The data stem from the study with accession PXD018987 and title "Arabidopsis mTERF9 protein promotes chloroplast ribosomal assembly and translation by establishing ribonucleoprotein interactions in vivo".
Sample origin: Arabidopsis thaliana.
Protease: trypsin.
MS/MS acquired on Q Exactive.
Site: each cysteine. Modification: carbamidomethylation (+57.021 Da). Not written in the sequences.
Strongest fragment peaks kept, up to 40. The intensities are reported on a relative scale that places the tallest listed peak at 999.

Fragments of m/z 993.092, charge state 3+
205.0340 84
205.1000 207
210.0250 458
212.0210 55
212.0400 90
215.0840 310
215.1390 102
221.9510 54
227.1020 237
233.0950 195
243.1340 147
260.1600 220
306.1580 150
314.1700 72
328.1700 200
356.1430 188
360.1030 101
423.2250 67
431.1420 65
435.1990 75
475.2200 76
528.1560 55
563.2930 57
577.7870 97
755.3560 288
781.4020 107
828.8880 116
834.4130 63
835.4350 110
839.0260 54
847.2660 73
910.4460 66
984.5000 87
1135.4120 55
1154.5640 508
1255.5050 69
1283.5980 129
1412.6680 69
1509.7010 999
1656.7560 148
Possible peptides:
1) MTLEDDADEDWFPEEPFEAFKEMR (99%)
Modified residues: none; Molecular formula: C132H185N29O46S2; Explained intensity: 74%; Bond coverage: 13 of 23; Residues the ladder does not order: M1-T2, L3-E4, D5-D10, P16-F17, A19-F20, M23-R24
Peak identities:
| m/z | ion |
|---|---|
| 205.1000 | a2 |
| 215.0840 | b2-H2O |
| 215.1390 | internal-TL |
| 227.1020 | internal-PE |
| 233.0950 | b2 |
| 243.1340 | internal-LE |
| 306.1580 | y2 |
| 328.1700 | b3-H2O |
| 356.1430 | internal-PEE |
| 360.1030 | internal-EDD |
| 431.1420 | internal-EDDA |
| 435.1990 | y3 |
| 475.2200 | b4 |
| 563.2930 | y4 |
| 577.7870 | y9++ |
| 755.3560 | y12++ |
| 781.4020 | y6 |
| 828.8880 | y13++ |
| 910.4460 | y7 |
| 1135.4120 | b10 |
| 1154.5640 | y9 |
| 1283.5980 | y10 |
| 1412.6680 | y11 |
| 1509.7010 | y12 |
| 1656.7560 | y13 |